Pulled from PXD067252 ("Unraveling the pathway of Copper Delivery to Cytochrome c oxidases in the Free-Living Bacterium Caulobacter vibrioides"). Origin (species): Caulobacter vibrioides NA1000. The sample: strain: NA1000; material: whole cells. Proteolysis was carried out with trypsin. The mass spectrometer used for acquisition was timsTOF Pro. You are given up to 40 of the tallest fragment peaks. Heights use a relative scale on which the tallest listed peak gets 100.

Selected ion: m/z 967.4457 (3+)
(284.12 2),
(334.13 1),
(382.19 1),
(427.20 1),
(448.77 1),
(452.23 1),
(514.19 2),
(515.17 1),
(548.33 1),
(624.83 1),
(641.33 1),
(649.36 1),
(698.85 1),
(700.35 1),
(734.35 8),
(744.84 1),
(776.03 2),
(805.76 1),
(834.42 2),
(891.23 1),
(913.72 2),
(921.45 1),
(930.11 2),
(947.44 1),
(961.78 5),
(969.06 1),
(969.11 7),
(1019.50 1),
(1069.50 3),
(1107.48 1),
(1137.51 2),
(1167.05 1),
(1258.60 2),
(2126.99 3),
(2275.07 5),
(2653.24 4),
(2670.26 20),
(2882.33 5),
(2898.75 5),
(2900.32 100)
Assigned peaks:
734.35  y6
1069.50  y9
641.33  y11++
698.85  y12++
834.42  y14++
2126.99  y18
1258.60  y21++
2670.26  y23
514.19  b5
427.20  y7-H2O++
2653.24  y23-NH3
961.78  precursor-NH3+++
2900.32  precursor
284.12  int. PGE
Top hit: DDPGELFAC(cam)LDRDDVLTPHPGEFER (confidence 90%)
Mods: carbamidomethylation on C9
Chemical formula: C125H186N34O44S
Monoisotopic mass: 2899.3083 Da
Mass error: +2.4 ppm
Bond coverage: 9 of 24
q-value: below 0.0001
Protein: Bifunctional NAD(P)H-hydrate repair enzyme (nnrE, A0A0H3C9N6)